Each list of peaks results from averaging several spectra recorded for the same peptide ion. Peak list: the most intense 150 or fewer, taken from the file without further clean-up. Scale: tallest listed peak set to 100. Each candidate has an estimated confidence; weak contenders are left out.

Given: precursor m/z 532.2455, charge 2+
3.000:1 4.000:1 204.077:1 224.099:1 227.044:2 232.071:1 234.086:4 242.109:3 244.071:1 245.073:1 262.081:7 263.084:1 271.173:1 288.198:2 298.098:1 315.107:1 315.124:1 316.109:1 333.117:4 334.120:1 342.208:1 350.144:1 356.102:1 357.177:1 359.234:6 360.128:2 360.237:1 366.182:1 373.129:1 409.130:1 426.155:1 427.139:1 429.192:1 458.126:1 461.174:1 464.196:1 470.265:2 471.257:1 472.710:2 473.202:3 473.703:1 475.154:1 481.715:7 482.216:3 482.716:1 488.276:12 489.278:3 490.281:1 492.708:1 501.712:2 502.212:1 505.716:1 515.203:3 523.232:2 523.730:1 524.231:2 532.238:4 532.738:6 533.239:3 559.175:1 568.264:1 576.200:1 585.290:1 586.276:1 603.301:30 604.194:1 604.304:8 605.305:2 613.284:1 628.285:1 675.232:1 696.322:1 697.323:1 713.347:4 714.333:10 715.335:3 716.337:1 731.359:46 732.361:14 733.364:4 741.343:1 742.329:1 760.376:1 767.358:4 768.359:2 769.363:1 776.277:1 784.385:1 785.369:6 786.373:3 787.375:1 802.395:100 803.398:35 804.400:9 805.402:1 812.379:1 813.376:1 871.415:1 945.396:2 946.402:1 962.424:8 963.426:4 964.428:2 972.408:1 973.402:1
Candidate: TC[Carbamidomethyl]AQDEALR [almost certain, 99%]
Modifications: carbamidomethylation on C2 | Chemical formula: C41H70N14O17S | Calculated monoisotopic mass: 1062.4764 Da | Explained intensity: 89%
Annotation: y7 = 802.395, y6 = 731.359, y7 13C = 803.398, y5 = 603.301, y6 13C = 732.361, y4 = 488.276, y6-NH3 = 714.333, y7 13C2 = 804.400, y8 = 962.424, y5 13C = 604.304, b2 = 262.081, y8²⁺ = 481.715, y7-NH3 = 785.369, y3 = 359.234, precursor²⁺ = 532.238, y8 13C = 963.426, y6 13C2 = 733.364, y6-H2O = 713.347, a2 = 234.086, b3 = 333.117, y6-NH3 13C = 715.335, y4 13C = 489.278, y8²⁺ 13C = 482.216, y7-NH3 13C = 786.373, y8-NH3²⁺ = 473.202, y5 13C2 = 605.305, precursor-H2O²⁺ = 523.232, precursor-H2O²⁺ 13C2 = 524.231, y8 13C2 = 964.428, y2 = 288.198, y4-H2O = 470.265, y8-H2O²⁺ = 472.710, internal C[Carbamidomethyl]AQ = 360.128, y8-NH3 = 945.396, y7-H2O = 784.385, precursor-H2O²⁺ 13C = 523.730, y8²⁺ 13C2 = 482.716, y5-H2O = 585.290, y5-NH3 = 586.276, y7 13C3 = 805.402, y3 13C = 360.237, b4 = 461.174, b5 = 576.200, internal DEA = 316.109, internal C[Carbamidomethyl]A-CO = 204.077, y8-NH3²⁺ 13C = 473.703, b2 13C = 263.084, internal C[Carbamidomethyl]A = 232.071, y6-NH3 13C2 = 716.337, b3-H2O = 315.107, internal C[Carbamidomethyl]AQD = 475.154, y6-H2O²⁺ = 357.177, internal AQD = 315.124, y3-NH3 = 342.208, y7-NH3 13C2 = 787.375, internal QDE = 373.129, y2-NH3 = 271.173, y8-NH3 13C = 946.402, y4 13C2 = 490.281, b3 13C = 334.120, internal DE = 245.073, b5-NH3 = 559.175, b2-H2O = 244.071, y6²⁺ = 366.182, b7 = 776.277, internal DEA-H2O = 298.098, internal DEAL = 429.192

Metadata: This sample is of Zea mays origin. Fragmented by CID.